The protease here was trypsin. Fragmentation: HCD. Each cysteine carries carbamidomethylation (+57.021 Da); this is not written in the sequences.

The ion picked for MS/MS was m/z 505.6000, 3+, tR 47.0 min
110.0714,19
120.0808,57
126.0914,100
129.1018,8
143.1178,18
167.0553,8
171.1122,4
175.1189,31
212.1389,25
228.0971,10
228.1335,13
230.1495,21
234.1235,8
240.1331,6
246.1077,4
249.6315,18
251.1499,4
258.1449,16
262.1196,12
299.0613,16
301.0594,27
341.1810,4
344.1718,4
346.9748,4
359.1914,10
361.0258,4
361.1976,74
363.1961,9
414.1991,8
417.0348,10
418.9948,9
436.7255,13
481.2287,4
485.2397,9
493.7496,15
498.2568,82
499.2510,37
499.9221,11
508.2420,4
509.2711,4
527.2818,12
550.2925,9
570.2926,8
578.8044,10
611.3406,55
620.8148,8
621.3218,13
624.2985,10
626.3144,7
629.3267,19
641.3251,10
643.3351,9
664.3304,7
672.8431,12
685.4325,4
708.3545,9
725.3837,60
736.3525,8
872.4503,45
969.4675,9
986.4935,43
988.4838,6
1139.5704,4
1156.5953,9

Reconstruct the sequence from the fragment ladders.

With m/z 505.6000 and charge 3+, the precursor has a neutral mass of 1513.778 Da.

The y ions, taken from the C-terminus, build up from water plus a proton (19.018):
y1 175.1189: +156.1011 = R
y2 361.1976: +186.0787 = W
y3 498.2568: +137.0592 = H
y4 611.3406: +113.0838 = L/I
y5 725.3837: +114.0431 = N
y6 872.4503: +147.0666 = F
y7 986.4935: +114.0432 = N
y9 1156.5953: +170.1018 = a gap, perhaps A + V, or G + L/I
Taking the last y ion from MH+ leaves 358.19 = a gap (residues unknown)

b ladder, starting at 1.007 for a proton, read from the N-terminus:
b? 171.1122: +170.1049 = a gap, perhaps A + V, or G + L/I
b? 258.1449: +87.0327 = S
b? 359.1914: +101.0465 = T
b? 643.3351: +284.1437 = a gap, perhaps F + H, or Q + R

Putting the steps together: [170.1049]ST[170.1018]NFNLHWR. This is not a full sequence. Any L could be I.

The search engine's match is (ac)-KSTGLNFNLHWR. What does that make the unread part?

170.1049: (ac)-K, 170.106 by calculation
170.1018: GL, 170.106 by calculation
The peptide's calculated mass is 1513.779 Da.

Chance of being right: 99%
Annotation:
* 110.07 = imm. H
* 120.08 = imm. F
* 143.12 = a1
* 171.11 = b1
* 175.12 = y1
* 228.10 = internal STG-H2O
* 228.13 = internal LN
* 230.15 = a2
* 234.12 = internal NF-CO
* 240.13 = b2-H2O
* 246.11 = internal STG
* 249.63 = y3²⁺
* 251.15 = internal LH
* 258.14 = b2
* 262.12 = internal NF
* 341.18 = b3-H2O
* 344.17 = y2-NH3
* 359.19 = b3
* 361.20 = y2
* 363.20 = y5²⁺
* 436.73 = y6²⁺
* 481.23 = y3-NH3
* 485.24 = y7-NH3²⁺
* 493.75 = y7²⁺
* 498.26 = y3
* 499.92 = parent-NH3³⁺
* 509.27 = b9²⁺
* 550.29 = y8²⁺
* 570.29 = y9-NH3²⁺
* 578.80 = y9²⁺
* 611.34 = y4
* 620.81 = y10-NH3²⁺
* 626.31 = b6-NH3
* 629.33 = y10²⁺
* 643.34 = b6
* 664.33 = y11-NH3²⁺
* 672.84 = y11²⁺
* 708.35 = y5-NH3
* 725.38 = y5
* 872.45 = y6
* 969.47 = y7-NH3
* 986.49 = y7
* 1139.57 = y9-NH3
* 1156.60 = y9